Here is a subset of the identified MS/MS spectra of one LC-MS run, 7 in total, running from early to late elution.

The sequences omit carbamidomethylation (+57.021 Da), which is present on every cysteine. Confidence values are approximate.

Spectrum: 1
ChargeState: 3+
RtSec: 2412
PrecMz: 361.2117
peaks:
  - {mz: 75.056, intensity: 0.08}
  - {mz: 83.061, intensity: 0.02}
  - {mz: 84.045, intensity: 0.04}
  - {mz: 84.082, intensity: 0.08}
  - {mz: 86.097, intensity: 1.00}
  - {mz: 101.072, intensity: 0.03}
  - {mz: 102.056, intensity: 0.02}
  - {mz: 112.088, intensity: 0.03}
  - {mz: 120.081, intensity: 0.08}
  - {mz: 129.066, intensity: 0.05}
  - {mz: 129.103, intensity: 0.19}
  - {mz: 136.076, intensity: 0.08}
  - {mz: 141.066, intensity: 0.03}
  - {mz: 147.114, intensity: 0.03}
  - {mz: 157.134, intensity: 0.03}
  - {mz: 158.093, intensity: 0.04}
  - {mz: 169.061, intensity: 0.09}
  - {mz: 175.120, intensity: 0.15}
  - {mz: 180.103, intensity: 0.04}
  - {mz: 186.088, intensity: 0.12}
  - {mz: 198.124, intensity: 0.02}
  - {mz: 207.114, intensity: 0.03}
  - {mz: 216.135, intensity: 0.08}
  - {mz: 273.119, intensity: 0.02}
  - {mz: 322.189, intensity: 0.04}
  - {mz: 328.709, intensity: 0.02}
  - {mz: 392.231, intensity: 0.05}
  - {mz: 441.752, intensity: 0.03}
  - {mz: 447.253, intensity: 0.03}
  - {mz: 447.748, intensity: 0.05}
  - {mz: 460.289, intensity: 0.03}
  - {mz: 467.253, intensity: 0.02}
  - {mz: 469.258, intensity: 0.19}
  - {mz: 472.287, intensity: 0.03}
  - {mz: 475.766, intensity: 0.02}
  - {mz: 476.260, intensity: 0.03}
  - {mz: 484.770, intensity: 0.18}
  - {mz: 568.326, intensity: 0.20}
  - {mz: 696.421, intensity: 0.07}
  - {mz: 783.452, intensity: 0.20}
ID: IGQSKVFFR
Assignment confidence: 0.99
Could also be: none close
Fragment ions: 84.045 imm Q-NH3, 84.082 imm K-NH3, 86.097 imm L/I, 101.072 imm Q, 112.088 imm R-NH3, 120.081 imm F, 158.093 y1-NH3, 175.120 y1, 186.088 int. GQ, 198.124 int. SK-H2O, 216.135 int. SK, 273.119 int. GQS, 322.189 y2, 392.231 y6++, 447.253 y7-H2O++, 447.748 y7-NH3++, 469.258 y3, 475.766 y8-H2O++, 476.260 y8-NH3++, 484.770 y8++, 568.326 y4, 696.421 y5, 783.452 y6

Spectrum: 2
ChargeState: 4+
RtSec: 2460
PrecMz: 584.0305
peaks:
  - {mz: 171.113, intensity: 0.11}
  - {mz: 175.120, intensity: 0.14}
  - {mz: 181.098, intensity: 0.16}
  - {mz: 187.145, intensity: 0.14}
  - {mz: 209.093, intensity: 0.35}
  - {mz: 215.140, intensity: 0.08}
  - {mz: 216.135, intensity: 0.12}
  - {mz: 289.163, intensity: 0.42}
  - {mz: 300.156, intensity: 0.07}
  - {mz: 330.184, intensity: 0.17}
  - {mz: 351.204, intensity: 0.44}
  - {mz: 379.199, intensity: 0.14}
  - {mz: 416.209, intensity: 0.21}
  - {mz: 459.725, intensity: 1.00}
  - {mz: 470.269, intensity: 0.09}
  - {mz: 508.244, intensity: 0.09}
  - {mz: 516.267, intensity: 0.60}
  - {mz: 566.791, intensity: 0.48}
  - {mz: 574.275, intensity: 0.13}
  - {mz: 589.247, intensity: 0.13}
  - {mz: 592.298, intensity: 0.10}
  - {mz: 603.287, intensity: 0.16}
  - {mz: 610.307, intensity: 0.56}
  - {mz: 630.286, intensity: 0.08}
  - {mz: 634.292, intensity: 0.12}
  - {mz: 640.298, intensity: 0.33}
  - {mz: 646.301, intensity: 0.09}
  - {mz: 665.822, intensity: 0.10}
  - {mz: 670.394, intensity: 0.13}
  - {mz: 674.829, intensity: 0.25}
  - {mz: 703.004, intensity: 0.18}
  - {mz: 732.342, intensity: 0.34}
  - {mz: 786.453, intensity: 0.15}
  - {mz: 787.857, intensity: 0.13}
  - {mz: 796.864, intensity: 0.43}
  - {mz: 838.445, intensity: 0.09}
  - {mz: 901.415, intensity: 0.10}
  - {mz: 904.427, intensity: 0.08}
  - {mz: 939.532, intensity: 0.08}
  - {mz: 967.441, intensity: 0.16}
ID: EPGLESKEDESTISGDRVDGGR
Assignment confidence: 0.99
Could also be: none close
Fragment ions: 171.113 int. GL, 175.120 y1, 187.145 int. TI-CO, 209.093 b2-H2O, 215.140 int. TI, 216.135 int. SK, 289.163 y3, 300.156 int. GLE, 330.184 y6++, 379.199 b4-H2O, 416.209 y8++, 459.725 y9++, 508.244 b5-H2O, 516.267 y10++, 566.791 y11++, 574.275 y16+++, 603.287 y17+++, 610.307 y12++, 646.301 y18+++, 665.822 y13-H2O++, 674.829 y13++, 703.004 y20+++, 732.342 y14++, 787.857 y15-H2O++, 796.864 y15++, 901.415 y9-NH3, 904.427 y17++, 967.441 b9-H2O

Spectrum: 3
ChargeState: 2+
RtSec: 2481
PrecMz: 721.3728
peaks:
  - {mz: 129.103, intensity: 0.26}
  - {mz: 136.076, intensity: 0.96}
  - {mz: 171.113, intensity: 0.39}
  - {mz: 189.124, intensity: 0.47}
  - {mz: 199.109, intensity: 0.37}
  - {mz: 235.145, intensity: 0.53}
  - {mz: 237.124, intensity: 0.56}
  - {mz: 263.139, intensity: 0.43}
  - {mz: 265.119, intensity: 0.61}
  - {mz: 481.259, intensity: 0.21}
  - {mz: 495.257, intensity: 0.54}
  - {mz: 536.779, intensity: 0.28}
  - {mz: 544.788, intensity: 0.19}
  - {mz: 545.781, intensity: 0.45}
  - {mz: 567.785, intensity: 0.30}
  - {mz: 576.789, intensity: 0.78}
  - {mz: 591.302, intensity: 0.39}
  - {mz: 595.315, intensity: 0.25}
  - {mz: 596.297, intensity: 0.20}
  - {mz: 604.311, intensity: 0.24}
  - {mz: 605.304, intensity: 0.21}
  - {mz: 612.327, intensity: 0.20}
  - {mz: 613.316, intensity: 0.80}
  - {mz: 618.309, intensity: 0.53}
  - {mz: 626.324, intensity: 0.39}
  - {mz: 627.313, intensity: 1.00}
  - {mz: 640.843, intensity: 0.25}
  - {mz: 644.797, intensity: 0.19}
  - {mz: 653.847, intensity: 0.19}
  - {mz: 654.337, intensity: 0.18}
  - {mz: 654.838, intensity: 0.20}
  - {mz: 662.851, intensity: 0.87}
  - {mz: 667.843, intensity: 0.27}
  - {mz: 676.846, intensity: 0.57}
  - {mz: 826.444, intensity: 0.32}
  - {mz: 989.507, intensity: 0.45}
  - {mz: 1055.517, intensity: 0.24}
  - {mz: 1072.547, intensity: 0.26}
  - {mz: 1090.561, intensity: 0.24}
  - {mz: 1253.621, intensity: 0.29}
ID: TPEDRKVYTYVA
Assignment confidence: 0.99
Could also be: none close
Fragment ions: 136.076 imm Y, 171.113 a2, 189.124 y2, 199.109 b2, 235.145 int. VY-CO, 237.124 int. YT-CO, 263.139 int. VY, 265.119 int. YT, 495.257 b8++, 536.779 b9-H2O++, 545.781 b9++, 613.316 y10-H2O++, 618.309 b10-H2O++, 626.324 int. PEDRK, 627.313 b10++, 667.843 b11-H2O++, 676.846 b11++, 826.444 b7, 989.507 b8, 1072.547 b9-H2O, 1090.561 b9, 1253.621 b10

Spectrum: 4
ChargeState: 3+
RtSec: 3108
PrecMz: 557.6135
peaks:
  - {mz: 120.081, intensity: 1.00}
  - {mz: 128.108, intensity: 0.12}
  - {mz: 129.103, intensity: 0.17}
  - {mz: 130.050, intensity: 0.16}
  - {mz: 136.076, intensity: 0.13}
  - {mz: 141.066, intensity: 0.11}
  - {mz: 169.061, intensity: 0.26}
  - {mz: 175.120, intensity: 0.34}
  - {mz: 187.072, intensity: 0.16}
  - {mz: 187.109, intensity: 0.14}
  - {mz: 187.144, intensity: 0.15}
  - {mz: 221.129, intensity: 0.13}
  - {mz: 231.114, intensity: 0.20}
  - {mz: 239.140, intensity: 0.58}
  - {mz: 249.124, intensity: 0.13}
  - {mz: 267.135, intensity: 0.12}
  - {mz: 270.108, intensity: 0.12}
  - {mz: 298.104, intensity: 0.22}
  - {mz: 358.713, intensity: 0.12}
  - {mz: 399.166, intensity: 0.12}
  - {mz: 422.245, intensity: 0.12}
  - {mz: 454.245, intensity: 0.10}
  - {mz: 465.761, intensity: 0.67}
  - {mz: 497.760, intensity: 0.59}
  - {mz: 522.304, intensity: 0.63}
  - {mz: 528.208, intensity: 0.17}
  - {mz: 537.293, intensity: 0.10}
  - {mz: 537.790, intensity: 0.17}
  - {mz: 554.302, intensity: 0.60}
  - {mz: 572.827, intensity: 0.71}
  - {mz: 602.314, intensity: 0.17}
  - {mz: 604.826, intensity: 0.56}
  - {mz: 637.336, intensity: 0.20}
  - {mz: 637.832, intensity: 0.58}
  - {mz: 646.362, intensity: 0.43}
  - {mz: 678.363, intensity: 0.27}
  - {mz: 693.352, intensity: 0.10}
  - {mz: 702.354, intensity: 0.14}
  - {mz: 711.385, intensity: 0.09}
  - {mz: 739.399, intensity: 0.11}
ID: EGEFTLSAM[Oxidation]TSGIRR
Assignment confidence: 0.99
Could also be: none close
Fragment ions: 120.081 imm F, 169.061 b2-H2O, 175.120 y1, 187.072 b2, 298.104 b3-H2O, 422.245 y8-CH4SO++, 454.245 y8++, 465.761 y9-CH4SO++, 497.760 y9++, 522.304 y10-CH4SO++, 554.302 y10++, 572.827 y11-CH4SO++, 604.826 y11++, 646.362 y12-CH4SO++, 678.363 y12++

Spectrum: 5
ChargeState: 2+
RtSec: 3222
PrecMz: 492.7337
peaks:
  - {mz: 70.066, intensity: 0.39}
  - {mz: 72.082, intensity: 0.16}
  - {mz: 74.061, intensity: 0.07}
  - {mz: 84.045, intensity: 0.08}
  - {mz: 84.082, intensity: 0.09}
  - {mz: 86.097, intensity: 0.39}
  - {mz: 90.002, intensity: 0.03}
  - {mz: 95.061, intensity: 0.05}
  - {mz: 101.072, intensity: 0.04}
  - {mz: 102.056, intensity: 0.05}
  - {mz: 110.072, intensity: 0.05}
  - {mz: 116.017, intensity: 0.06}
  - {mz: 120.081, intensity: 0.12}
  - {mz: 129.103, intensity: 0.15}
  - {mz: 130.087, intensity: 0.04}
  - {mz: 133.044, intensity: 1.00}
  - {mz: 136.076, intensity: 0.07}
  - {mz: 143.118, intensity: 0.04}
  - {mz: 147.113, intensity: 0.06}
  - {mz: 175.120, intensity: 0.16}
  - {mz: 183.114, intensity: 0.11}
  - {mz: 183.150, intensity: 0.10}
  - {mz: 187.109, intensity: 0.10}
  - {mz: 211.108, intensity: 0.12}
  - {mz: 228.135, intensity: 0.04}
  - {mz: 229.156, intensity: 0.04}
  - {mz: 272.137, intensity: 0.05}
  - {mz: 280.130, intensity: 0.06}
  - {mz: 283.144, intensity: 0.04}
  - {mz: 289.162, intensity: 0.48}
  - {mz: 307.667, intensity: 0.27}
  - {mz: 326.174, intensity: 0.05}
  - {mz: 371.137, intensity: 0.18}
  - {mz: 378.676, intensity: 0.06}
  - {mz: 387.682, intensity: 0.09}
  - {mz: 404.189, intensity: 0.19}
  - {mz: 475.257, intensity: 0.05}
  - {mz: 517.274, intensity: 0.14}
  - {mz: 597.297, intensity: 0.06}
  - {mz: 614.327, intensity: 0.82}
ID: [Gln->pyro-Glu]-QVCPLDNR
Assignment confidence: 0.99
Could also be: none close
Fragment ions: 70.066 imm P, 72.082 imm V, 84.045 a1, 86.097 imm L/I, 101.072 imm Q, 133.044 imm C(cam), 175.120 y1, 183.114 a2, 211.108 b2, 272.137 y2-NH3, 289.162 y2, 307.667 y5++, 326.174 int. PLD, 371.137 b3, 378.676 y6-H2O++, 387.682 y6++, 404.189 y3, 517.274 y4, 597.297 y5-NH3, 614.327 y5

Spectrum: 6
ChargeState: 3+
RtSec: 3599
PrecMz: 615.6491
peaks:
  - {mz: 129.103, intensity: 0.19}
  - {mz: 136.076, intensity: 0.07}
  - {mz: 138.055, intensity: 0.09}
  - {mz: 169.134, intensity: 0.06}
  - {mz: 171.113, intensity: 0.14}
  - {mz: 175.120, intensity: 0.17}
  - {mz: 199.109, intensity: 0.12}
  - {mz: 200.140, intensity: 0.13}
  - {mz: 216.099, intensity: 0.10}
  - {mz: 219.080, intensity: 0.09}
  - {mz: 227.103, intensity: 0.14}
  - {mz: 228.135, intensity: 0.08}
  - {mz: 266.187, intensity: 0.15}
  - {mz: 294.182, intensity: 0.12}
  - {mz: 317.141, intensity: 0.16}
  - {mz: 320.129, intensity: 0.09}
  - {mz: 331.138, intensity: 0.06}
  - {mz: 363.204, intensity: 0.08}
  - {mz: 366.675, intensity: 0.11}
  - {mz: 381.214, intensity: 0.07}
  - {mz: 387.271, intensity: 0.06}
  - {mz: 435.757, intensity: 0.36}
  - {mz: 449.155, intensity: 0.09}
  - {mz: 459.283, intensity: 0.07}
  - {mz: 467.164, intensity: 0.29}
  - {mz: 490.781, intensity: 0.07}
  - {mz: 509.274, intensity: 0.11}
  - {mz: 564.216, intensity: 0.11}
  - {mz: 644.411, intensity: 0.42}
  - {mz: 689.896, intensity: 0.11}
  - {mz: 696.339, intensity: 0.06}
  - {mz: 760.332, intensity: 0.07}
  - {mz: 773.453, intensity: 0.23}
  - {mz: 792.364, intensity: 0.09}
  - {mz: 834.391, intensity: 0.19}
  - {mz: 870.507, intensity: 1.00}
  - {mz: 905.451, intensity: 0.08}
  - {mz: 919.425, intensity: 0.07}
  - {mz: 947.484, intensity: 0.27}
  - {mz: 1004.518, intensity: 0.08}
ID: AM[Oxidation]TM[Oxidation]PPVSQPEGSIVLR
Assignment confidence: 0.99
Could also be: none close
Fragment ions: 175.120 y1, 199.109 int. PE-CO, 216.099 int. SQ, 219.080 b2, 227.103 int. PE, 294.182 int. PPV, 320.129 b3, 381.214 int. PPVS, 387.271 y3, 435.757 y8++, 449.155 b4-H2O, 467.164 b4, 490.781 y9-H2O++, 509.274 y14+++, 564.216 b5, 644.411 y6, 689.896 y13++, 696.339 b7-CH4SO, 760.332 b7, 773.453 y7, 870.507 y8

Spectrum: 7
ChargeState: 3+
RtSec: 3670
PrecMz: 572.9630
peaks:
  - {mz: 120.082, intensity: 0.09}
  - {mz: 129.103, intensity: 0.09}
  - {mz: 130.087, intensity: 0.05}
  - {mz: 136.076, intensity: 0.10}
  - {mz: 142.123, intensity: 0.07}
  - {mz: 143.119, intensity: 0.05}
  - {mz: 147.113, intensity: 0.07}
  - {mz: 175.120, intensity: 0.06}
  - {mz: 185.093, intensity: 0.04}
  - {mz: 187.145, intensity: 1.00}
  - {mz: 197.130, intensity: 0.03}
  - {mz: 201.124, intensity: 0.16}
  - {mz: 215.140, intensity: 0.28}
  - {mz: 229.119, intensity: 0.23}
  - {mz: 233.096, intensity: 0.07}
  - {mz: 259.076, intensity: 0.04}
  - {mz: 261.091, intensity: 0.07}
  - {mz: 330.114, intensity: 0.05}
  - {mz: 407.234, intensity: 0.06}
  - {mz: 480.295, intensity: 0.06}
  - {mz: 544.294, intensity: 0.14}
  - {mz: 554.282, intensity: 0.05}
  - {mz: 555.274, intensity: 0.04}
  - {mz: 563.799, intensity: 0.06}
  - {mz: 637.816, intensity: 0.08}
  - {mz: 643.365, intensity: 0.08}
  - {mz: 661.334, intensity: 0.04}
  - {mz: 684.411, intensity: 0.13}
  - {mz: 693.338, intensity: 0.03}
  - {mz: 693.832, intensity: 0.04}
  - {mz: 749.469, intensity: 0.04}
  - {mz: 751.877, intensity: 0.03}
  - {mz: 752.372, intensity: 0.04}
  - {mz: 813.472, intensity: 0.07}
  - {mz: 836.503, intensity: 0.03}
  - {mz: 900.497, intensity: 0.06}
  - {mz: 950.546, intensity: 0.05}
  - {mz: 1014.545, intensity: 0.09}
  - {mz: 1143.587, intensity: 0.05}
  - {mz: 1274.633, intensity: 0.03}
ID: TIVEMENSGLVHM[Oxidation]LK
Assignment confidence: 0.99
Could also be: none close
Fragment ions: 129.103 y1-H2O, 130.087 y1-NH3, 147.113 y1, 187.145 a2, 197.130 b2-H2O, 201.124 int. VE-CO, 215.140 b2, 229.119 int. VE, 233.096 int. EM-CO, 261.091 int. EM, 407.234 y3, 480.295 y4-CH4SO, 544.294 y4, 637.816 y11++, 643.365 y5, 693.338 y12-H2O++, 693.832 y12-NH3++, 749.469 y7-CH4SO, 751.877 y13++, 813.472 y7, 836.503 y8-CH4SO, 900.497 y8, 950.546 y9-CH4SO, 1014.545 y9, 1143.587 y10, 1274.633 y11

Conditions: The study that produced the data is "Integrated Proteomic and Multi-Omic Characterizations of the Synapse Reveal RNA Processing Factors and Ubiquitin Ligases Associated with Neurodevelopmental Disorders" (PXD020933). Species listed for the study: Homo sapiens and Mus musculus. Experimental condition: material: cortex; genotype: wild type; treatment: immunoprecipitation with anti-CUL3; time: adult; extract: immunoprecipitate. Proteins were digested with trypsin. These are HCD spectra acquired on Q Exactive.